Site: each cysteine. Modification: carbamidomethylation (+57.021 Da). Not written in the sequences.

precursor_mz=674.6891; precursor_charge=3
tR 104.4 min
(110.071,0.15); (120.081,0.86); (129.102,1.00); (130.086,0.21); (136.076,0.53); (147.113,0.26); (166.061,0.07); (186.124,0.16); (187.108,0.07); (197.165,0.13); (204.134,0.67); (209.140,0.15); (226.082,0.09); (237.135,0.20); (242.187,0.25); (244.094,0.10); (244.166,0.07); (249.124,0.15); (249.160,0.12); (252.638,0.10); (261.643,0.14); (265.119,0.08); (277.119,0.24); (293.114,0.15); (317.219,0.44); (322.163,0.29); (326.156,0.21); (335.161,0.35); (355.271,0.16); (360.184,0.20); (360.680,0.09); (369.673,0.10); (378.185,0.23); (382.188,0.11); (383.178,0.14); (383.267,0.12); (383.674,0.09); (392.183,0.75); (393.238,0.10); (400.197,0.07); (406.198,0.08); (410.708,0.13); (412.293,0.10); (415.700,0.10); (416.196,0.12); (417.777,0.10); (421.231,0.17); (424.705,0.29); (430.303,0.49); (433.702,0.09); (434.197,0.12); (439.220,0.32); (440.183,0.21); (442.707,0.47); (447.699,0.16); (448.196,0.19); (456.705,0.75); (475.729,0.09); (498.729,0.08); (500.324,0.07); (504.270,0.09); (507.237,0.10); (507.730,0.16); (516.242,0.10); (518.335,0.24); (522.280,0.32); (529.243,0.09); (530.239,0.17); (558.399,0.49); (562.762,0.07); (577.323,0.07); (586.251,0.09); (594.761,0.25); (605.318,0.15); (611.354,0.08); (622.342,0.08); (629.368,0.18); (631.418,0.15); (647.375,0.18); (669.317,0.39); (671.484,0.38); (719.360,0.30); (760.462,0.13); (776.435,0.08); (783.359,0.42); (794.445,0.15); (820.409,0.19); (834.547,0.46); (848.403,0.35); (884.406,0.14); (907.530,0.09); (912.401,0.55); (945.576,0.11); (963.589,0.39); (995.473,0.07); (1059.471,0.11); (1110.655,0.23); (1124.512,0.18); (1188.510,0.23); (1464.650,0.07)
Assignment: [Formyl]-HRVTM[Oxidation]NEFEYLKLLGK (0.85); or something unlisted (0.15)
Modifications: formylation on the N-terminus and oxidation on M5; Molecular formula: C91H144N24O26S; Calculated monoisotopic mass: 2021.0404 Da; Bond coverage: 15 of 15; Source protein: RAC-alpha serine/threonine-protein kinase (AKT1, P31749); Residues: 143-158; Taxon: Homo sapiens; Observed mass: 2021.045 Da; Order taken from the database: none
Assigned peaks: 110.071 imm. H | 120.081 imm. F | 129.102 y1-H2O | 130.086 y1-NH3 | 136.076 imm. Y | 147.113 y1 | 166.061 b1 | 186.124 y2-H2O | 187.108 y2-NH3 | 204.134 y2 | 226.082 internal NE-H2O | 242.187 internal LK | 244.094 internal NE | 249.124 internal EF-CO | 252.638 b4-H2O²⁺ | 261.643 b4²⁺ | 265.119 internal EY-CO | 277.119 internal EF | 293.114 internal EY | 317.219 y3 | 322.163 b2 | 326.156 b5-H2O²⁺ | 335.161 b5²⁺ | 355.271 internal LKL | 383.178 b6-H2O²⁺ | 383.674 b6-NH3²⁺ | 392.183 b6²⁺ | 393.238 a3 | 406.198 internal EYL | 412.293 y4-H2O | 417.777 y7²⁺ | 421.231 b3 | 430.303 y4 | 440.183 internal FEY | 447.699 b7-H2O²⁺ | 448.196 b7-NH3²⁺ | 456.705 b7²⁺ | 504.270 b4-H2O | 518.335 internal YLKL | 522.280 b4 | 530.239 b8²⁺ | 558.399 y5 | 586.251 b9-NH3²⁺ | 594.761 b9²⁺ | 605.318 b5-CH4SO | 611.354 y10-H2O²⁺ | 669.317 b5 | 671.484 y6 | 719.360 b6-CH4SO | 783.359 b6 | 834.547 y7 | 848.403 b7-CH4SO | 884.406 a7 | 912.401 b7 | 945.576 y8-H2O | 963.589 y8 | 995.473 b8-CH4SO | 1059.471 b8 | 1110.655 y9 | 1124.512 b9-CH4SO | 1188.510 b9 | 1464.650 b11

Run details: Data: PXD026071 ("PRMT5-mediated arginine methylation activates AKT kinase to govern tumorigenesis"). The analysed material came from Homo sapiens. Experimental condition: strain: HEK293T; material: cells; genotype: HA-AKT1 overexpression; time: 48 h post transfection; extract: HA immunoprecipitation, AKT1 gel band. The protease used was trypsin. Instrument used: Orbitrap Fusion Lumos. Fragmentation used: HCD.